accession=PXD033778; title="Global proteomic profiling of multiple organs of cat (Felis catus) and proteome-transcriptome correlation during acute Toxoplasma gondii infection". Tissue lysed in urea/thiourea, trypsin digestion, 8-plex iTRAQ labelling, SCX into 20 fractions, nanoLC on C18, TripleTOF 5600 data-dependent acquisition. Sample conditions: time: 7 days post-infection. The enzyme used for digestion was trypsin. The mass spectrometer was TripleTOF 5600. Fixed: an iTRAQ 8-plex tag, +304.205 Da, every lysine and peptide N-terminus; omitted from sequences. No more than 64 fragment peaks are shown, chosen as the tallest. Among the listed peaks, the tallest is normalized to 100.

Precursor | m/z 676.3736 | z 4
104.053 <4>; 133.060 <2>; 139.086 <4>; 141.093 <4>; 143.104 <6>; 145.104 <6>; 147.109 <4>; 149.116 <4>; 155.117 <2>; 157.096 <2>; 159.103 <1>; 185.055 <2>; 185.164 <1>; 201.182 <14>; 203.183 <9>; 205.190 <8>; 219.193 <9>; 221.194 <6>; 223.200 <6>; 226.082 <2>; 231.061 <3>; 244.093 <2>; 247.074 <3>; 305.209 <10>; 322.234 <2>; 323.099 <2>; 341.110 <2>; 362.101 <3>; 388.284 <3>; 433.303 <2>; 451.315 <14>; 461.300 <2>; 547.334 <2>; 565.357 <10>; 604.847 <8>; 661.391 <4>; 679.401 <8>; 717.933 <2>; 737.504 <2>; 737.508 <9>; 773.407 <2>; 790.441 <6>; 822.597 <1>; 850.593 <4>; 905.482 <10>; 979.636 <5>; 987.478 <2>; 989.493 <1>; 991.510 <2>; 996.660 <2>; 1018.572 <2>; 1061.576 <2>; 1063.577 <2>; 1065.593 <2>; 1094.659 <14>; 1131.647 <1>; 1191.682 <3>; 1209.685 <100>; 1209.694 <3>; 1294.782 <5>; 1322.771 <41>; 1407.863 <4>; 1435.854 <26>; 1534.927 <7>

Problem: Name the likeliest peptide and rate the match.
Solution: KLEDDILVMDDQNNK
Conf.: confident, 99%

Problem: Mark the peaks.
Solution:
104.05: immonium M
305.21: whole tag
362.10: int MDD
433.30: y1-H2O
451.32: y1
565.36: y2
661.39: y3-H2O
679.40: y3
737.51: b1
790.44: y4-NH3
822.60: a2
850.59: b2
979.64: b3
1094.66: b4
1191.68: b5-H2O
1209.69: b5
1294.78: a6
1322.77: b6
1407.86: a7
1435.85: b7
1534.93: b8

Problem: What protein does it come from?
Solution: Myosin heavy chain 11 (MYH11, A0ABI7XLU1), residues 989 to 1003.

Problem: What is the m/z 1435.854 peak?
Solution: m/z: 1435.854 | Ion: b7 | Description: the first 7 residues (KLEDDIL), charge 1+